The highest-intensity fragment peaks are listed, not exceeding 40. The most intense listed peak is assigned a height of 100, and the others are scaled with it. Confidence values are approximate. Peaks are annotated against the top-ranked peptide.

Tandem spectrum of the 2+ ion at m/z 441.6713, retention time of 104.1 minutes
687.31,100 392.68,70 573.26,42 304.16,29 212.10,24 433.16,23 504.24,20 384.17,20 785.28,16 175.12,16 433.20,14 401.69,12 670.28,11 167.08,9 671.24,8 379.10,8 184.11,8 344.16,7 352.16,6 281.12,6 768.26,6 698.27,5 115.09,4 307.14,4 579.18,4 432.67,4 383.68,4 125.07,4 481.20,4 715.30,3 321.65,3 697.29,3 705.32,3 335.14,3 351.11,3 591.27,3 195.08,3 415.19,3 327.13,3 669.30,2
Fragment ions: 175.12 [y1 +R] | 304.16 [y2 +E] | 433.20 [y3 +E] | 504.24 [y4 +A] | 671.24 [y5 +S[+79.9663]] | 785.28 [y6 +N] | 212.10 [b2 +PN] | 379.10 [b3 +S[+79.9663]] | 579.18 [b5 +AE] | 415.19 [y3-H2O] | 573.26 [y5-H3PO4] | 687.31 [y6-H3PO4] | 768.26 [y6-NH3] | 344.16 [y6-H3PO4++] | 195.08 [b2-NH3] | 281.12 [b3-H3PO4] | 352.16 [b4-H3PO4] | 481.20 [b5-H3PO4] | 184.11 [a2] | 351.11 [a3] | 392.68 [p-H3PO4++] | 432.67 [p-H2O++] | 433.16 [p-NH3++]
Ranking:
  PNS[+79.9663]AEER (99%)
Formula: C31H52N11O17P
Theoretical neutral mass: 881.3280 Da
Precursor error: +0.0 ppm
Explained intensity: 81%
Bond coverage: 6 of 6
Organism: Bos taurus
Neutral mass: 881.328 Da
Specificity: one end was not made by the enzyme

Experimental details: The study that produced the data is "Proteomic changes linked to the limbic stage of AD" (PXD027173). Biological source: Homo sapiens. Sample details: material: brain tissue, entorhinal cortex; clinical group: Alzheimer's disease (Braak stage III-IV); extract: Fe(III)-IMAC phosphopeptide enrichment. Enzyme used for proteolysis: trypsin. Which instrument and fragmentation? Q Exactive HF and HCD.